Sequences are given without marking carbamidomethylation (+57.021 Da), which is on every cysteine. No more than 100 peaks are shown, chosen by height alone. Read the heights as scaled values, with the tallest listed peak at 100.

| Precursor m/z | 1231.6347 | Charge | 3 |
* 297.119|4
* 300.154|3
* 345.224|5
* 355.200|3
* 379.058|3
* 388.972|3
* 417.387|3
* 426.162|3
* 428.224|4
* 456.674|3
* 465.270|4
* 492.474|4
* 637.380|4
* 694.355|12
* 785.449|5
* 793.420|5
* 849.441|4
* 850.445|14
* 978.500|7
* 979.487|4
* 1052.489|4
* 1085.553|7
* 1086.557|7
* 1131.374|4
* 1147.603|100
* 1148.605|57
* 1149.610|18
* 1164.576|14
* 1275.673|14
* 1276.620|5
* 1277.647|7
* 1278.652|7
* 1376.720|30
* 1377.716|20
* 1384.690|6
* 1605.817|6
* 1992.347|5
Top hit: LIHEQDLEWLQQADVVVAEVTQPSLGVGYELGR at M+1 [65%]; or LIHEQDLEWLQQ(deam)ADVVVAEVTQPSLGVGYELGR [10%]; or LIHEQDLEWLQ(deam)QADVVVAEVTQPSLGVGYELGR [10%]
Protein: 5-hydroxymethyl-dUMP N-hydrolase (DNPH1, O43598)
Neutral mass: 3691.882 Da (M+1 peak)
What each peak is, taking the likeliest candidate: 345.224 is y(3)+; 694.355 is y(6)+; 793.420 is y(7)+; 850.445 is y(8)+; 1147.603 is y(11)+; 1275.673 is y(12)+; 1376.720 is y(13)+; 849.441 is b(7)+; 978.500 is b(8)+; 1164.576 is b(9)+; 1277.647 is b(10)+; 300.154 is internal-VAE; 355.200 is internal-PSLG; 1148.605 is y(11)+ isotope; 1149.610 is y(11)+ 2nd isotope; 1278.652 is b(10)+ isotope; 1377.716 is y(13)+ isotope

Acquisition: Species: Homo sapiens. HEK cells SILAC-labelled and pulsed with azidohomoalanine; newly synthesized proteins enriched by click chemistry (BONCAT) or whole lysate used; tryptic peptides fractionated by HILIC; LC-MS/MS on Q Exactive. Sample details: material: cultured cells; fraction: HILIC fraction 10. Proteins were digested with trypsin. Fragmented by HCD.